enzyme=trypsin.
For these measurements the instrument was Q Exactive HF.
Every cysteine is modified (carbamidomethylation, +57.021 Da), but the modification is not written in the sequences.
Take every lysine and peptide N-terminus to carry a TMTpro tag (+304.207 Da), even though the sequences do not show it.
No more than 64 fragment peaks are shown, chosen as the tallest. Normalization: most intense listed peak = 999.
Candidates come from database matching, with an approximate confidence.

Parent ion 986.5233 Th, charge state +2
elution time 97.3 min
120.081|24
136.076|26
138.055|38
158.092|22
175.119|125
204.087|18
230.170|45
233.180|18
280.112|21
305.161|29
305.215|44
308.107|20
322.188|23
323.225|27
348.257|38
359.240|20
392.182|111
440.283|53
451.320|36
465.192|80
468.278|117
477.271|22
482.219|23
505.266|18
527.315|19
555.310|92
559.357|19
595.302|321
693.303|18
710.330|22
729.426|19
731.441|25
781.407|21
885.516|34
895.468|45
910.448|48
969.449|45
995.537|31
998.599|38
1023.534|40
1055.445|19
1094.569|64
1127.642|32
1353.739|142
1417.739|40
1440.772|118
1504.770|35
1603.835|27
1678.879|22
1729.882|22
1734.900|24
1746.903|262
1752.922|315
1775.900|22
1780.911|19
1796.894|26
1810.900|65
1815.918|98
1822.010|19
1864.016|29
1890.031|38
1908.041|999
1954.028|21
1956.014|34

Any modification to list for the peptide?
Yes. Modification entry: oxidation on M8.

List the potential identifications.
YSPEEIAM[Oxidation]ATVTALR - 99%

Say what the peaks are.
136.076 imm. Y; 158.092 y(1)-NH3; 175.119 y(1); 305.215 intact tag; 359.240 y(3); 440.283 a(1); 468.278 b(1); 527.315 a(2); 555.310 b(2); 559.357 y(5); 731.441 y(7); 781.407 b(4); 885.516 y(9)-CH4SO; 910.448 b(5); 995.537 a(6); 998.599 y(10)-CH4SO; 1023.534 b(6); 1094.569 b(7); 1127.642 y(11)-CH4SO; 1353.739 y(13)-CH4SO; 1417.739 y(13); 1440.772 y(14)-CH4SO; 1504.770 y(14)

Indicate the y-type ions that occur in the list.
y1, y3, y5, y7, y13 and y14.

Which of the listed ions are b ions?
b1, b2, b4, b5, b6 and b7.